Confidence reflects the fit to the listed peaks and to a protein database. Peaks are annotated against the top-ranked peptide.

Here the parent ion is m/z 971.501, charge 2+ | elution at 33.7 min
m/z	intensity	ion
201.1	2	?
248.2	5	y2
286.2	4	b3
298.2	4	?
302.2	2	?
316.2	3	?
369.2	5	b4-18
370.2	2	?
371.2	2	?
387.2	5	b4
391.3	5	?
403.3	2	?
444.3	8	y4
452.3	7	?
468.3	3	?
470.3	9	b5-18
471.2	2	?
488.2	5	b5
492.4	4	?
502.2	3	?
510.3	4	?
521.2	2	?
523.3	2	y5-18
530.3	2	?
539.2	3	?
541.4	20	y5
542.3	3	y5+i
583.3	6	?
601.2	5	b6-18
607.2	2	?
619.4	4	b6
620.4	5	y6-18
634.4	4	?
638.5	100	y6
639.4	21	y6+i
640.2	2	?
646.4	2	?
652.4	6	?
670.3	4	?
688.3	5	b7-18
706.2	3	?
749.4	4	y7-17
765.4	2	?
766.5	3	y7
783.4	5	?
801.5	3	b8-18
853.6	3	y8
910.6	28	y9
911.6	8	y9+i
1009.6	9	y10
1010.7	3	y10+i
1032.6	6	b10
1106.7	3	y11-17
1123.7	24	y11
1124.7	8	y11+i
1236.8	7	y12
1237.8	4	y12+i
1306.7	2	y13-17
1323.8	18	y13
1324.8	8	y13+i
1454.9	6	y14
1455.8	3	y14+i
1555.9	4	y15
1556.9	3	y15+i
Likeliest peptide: ADVTTMSINVGSQPPPVTK, 0.99
Modifications: none
Chemical formula: C83H140N22O29S
Theoretical neutral mass: 1940.9877 Da
Bonds covered: 14 of 18
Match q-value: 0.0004
From protein: Endo-1,4-beta-xylanase (Ccel_0750, B8I7X1)
Species: Ruminiclostridium cellulolyticum
Measured neutral mass: 1940.987 Da
Order not shown by the fragments: A1-V3, P16-V17, T18-K19

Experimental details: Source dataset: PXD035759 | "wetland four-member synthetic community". Experimental condition: organism: Ruminiclostridium cellulolyticum + Desulfovibrio vulgaris + Methanospirillum hungatei + Methanosaeta concilii; strain: H10 + Hildenborough + JF-1 + GP6; material: cells (quad-culture cell pellet); medium: modified VM medium with 10 g/L cellulose. The sample was digested using trypsin. Instrument and fragmentation method: LTQ Orbitrap Elite, HCD. Fragment tolerance: 0.5 m/z.